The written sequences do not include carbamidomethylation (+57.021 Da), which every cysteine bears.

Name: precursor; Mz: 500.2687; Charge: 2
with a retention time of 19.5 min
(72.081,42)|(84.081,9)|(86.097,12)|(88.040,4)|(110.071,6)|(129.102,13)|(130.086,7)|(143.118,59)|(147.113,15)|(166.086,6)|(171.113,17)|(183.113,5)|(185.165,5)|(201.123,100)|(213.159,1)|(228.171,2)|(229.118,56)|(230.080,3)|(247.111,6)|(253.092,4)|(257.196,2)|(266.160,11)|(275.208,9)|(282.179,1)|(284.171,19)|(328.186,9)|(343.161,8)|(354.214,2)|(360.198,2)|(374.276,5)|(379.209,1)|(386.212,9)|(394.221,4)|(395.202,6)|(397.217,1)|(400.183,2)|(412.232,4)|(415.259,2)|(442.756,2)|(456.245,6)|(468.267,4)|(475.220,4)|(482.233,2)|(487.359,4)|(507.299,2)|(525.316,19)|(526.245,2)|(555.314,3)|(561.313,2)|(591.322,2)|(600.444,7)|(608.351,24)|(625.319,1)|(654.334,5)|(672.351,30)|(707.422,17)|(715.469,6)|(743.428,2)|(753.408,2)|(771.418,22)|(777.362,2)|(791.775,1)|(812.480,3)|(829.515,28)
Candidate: DLVM[Oxidation]LQHK (0.99)
Mass error: +0.9 ppm
Explained intensity: 69%
Bond coverage: 7 of 7
Protein's organism: Sordaria macrospora
Measured neutral mass: 998.523 Da
Order taken from the database: none
Fragment matches:
(72.081,42) "imm(V)"|(84.081,9) "imm(K-NH3)"|(86.097,12) "imm(L/I)"|(88.040,4) "a1"|(110.071,6) "imm(H)"|(129.102,13) "y1-H2O"|(130.086,7) "y1-NH3"|(143.118,59) "?"|(147.113,15) "y1"|(166.086,6) "?"|(171.113,17) "?"|(183.113,5) "?"|(185.165,5) "int(LV-CO)"|(201.123,100) "a2"|(213.159,1) "int(LV)"|(228.171,2) "?"|(229.118,56) "b2"|(230.080,3) "?"|(247.111,6) "int(VM[Oxidation])"|(253.092,4) "?"|(257.196,2) "?"|(266.160,11) "y2-H2O"|(275.208,9) "?"|(282.179,1) "?"|(284.171,19) "y2"|(328.186,9) "b3"|(343.161,8) "?"|(354.214,2) "y6-CH4SO++"|(360.198,2) "int(LVM[Oxidation])"|(374.276,5) "?"|(379.209,1) "int(LQH)"|(386.212,9) "y6++"|(394.221,4) "y3-H2O"|(395.202,6) "y3-NH3"|(397.217,1) "?"|(400.183,2) "?"|(412.232,4) "y3"|(415.259,2) "?"|(442.756,2) "y7++"|(456.245,6) "?"|(468.267,4) "parent-CH4SO++"|(475.220,4) "b4"|(482.233,2) "?"|(487.359,4) "?"|(507.299,2) "?"|(525.316,19) "y4"|(526.245,2) "int(M[Oxidation]LQH)"|(555.314,3) "?"|(561.313,2) "?"|(591.322,2) "?"|(600.444,7) "?"|(608.351,24) "y5-CH4SO"|(625.319,1) "?"|(654.334,5) "?"|(672.351,30) "y5"|(707.422,17) "y6-CH4SO"|(715.469,6) "?"|(743.428,2) "?"|(753.408,2) "?"|(771.418,22) "y6"|(777.362,2) "?"|(791.775,1) "?"|(812.480,3) "?"|(829.515,28) "?"
Probably co-isolated: AVNDLLVKK/2 at m/z 500.31, with b2 171.113, y2 275.208, y3 374.276, b4 400.183, y4 487.359, y5 600.444, y6 715.469, y7 829.515

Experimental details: Origin (species): Sordaria macrospora. Enzyme: trypsin.